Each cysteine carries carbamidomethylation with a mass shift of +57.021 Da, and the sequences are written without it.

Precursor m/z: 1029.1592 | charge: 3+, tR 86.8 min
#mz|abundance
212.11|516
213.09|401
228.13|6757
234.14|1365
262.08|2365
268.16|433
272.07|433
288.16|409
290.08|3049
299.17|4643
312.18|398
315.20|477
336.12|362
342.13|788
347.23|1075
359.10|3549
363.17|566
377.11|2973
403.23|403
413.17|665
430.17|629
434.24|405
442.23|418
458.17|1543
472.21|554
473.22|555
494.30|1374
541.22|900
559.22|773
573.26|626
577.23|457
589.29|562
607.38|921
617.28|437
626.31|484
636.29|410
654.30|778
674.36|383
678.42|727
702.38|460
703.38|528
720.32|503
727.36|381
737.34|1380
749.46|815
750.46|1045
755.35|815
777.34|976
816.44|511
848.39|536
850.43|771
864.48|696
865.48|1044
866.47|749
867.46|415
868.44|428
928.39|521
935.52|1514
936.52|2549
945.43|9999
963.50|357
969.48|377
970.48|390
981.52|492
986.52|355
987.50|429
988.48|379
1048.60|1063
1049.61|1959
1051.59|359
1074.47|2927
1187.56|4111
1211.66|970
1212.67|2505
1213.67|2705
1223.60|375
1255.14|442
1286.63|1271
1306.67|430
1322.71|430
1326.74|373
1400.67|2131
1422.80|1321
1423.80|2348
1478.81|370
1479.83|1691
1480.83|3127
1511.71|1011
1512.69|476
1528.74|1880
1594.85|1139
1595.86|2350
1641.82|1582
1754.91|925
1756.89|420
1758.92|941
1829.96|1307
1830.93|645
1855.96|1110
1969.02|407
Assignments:
y_2: 312.18
y_3: 472.21
y_4: 573.26
y_5: 720.32
y_6: 777.34
y_7: 848.39
y_8: 945.43
y_8(2+): 473.22
y_9: 1074.47
y_10: 1187.56
y_11: 1286.63
y_12: 1400.67
y_13: 1528.74
y_14: 1641.82
y_15: 1754.91
y_16: 1855.96
y_17: 1969.02
y_23(2+): 1255.14
b_2: 290.08
b_3: 377.11
b_5: 577.23
y_13-NH3: 1511.71
b_2-H2O: 272.07
b_3-H2O: 359.10
b_4-H2O: 458.17
b_5-H2O: 559.22
a_2: 262.08
internal PDE: 342.13
internal PDEA: 413.17
Proposed sequence: CESVTPDEAGALTLLQNVLEPAGFTCHR, near certain, 99%
PTMs: only the fixed ones
Monoisotopic mass: 3084.4645 Da
Precursor mass error: -2.8 ppm
Explained intensity: 41%
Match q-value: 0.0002
Order not shown by the fragments: C1-E2, V4-T5, P6-A11, H27-R28

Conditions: The sample originates from Hyphomicrobium sp. MC8b. Experimental condition: strain: MC8b; material: cells; medium: mineral minimal medium; time: exponential phase; genome: PRJEB40967. Cleavage enzyme: trypsin. Mass spectrometer: Q Exactive HF.